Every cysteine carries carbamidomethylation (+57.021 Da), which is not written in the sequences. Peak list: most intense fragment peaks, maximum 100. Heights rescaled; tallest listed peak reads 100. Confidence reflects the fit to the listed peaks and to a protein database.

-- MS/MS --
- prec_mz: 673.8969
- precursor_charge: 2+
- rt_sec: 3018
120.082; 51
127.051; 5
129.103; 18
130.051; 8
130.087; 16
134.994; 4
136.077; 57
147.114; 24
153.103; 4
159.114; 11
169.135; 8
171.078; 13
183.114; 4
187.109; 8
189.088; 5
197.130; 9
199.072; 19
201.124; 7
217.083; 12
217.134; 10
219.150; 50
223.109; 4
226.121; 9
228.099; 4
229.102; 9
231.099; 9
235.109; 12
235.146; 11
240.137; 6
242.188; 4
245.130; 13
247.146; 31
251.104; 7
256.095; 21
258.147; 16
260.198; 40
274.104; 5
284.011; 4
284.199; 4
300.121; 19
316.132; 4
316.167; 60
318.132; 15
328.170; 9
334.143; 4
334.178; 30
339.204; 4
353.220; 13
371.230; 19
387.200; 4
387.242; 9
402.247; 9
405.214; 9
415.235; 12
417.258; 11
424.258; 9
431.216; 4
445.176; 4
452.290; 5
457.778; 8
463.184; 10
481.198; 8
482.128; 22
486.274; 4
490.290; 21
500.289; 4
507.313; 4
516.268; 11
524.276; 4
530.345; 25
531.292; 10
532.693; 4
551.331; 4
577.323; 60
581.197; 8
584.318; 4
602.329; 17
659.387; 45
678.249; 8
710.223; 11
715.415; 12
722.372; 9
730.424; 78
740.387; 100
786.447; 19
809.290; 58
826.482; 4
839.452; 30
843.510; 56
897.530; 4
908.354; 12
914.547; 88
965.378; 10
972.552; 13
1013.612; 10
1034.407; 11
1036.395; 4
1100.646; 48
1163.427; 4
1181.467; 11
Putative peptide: VFSVALAEINRK, probability 99%
Matched intensity: 43%; Bonds covered: 9 of 11; From protein: UPF0547 protein C16orf87 (C16orf87, Q6PH81); Observed mass: 1345.779 Da
Annotated peaks:
| m/z | ion |
|---|---|
| 120.082 | imm F |
| 129.103 | y1-H2O |
| 130.087 | y1-NH3 |
| 147.114 | y1 |
| 219.150 | a2 |
| 240.137 | int. SVA-H2O |
| 247.146 | b2 |
| 258.147 | int. SVA |
| 284.199 | int. VAL |
| 316.167 | b3-H2O |
| 334.178 | b3 |
| 371.230 | int. SVAL |
| 405.214 | int. FSVA |
| 415.235 | b4-H2O |
| 417.258 | y3 |
| 457.778 | y8++ |
| 486.274 | b5-H2O |
| 507.313 | y9++ |
| 530.345 | y4 |
| 659.387 | y5 |
| 730.424 | y6 |
| 826.482 | y7-NH3 |
| 843.510 | y7 |
| 914.547 | y8 |
| 1013.612 | y9 |
| 1100.646 | y10 |

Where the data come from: This sample is of Homo sapiens origin. Frag. method: HCD.